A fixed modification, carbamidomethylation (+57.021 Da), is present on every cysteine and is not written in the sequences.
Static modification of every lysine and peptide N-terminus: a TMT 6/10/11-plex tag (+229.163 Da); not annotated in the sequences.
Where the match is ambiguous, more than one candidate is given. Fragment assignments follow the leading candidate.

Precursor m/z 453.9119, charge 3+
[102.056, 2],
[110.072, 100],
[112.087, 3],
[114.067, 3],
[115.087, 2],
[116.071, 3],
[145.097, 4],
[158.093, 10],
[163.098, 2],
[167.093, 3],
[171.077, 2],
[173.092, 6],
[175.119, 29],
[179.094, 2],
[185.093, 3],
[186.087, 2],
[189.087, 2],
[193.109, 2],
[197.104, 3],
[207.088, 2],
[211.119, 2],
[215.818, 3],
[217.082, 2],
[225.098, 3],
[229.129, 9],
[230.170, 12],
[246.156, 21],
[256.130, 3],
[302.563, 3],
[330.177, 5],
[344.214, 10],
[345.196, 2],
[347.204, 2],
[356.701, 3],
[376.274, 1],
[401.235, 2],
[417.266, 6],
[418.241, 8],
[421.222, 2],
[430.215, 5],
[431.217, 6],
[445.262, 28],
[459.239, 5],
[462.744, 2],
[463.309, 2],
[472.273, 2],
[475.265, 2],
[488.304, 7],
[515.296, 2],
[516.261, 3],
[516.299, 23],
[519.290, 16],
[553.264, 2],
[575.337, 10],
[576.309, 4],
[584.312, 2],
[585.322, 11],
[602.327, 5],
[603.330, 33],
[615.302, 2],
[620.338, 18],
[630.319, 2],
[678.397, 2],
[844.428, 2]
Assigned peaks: 110.072 [H immonium] | 112.087 [R-NH3 immonium] | 145.097 [internal TA-CO] | 158.093 [y1-NH3] | 173.092 [internal TA] | 175.119 [y1] | 197.104 [internal SH-CO] | 207.088 [internal SH-H2O] | 225.098 [internal SH] | 229.129 [y2-NH3] | 230.170 [intact tag] | 246.156 [y2] | 330.177 [y3-NH3] | 344.214 [b1] | 347.204 [y3] | 417.266 [a2] | 418.241 [y4] | 421.222 [b6++] | 445.262 [b2] | 462.744 [b7-H2O++] | 488.304 [a3] | 516.299 [b3] | 519.290 [y5] | 575.337 [a4] | 585.322 [b4-H2O] | 602.327 [y6-H2O] | 603.330 [b4] | 620.338 [y6] | 844.428 [y8]
Candidates, best first:
  NTASHTTATAR - almost certain
Elemental formula: C52[13C]4H95N18[15N]O20
Precursor mass error: +2.5 ppm
Share of listed intensity explained: 82%
Protein: Solute carrier family 12 member 7 (Slc12a7, Q9WVL3)
Position in protein: 957-967
Species: Mus musculus
Precursor neutral mass: 1358.714 Da
Order not fixed by the main ion series: none

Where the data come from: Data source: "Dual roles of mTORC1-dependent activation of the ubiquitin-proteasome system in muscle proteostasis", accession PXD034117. Biological source: Mus musculus. Experimental condition: material: skeletal muscle. For digestion, trypsin was used. Acquired on Q Exactive HF.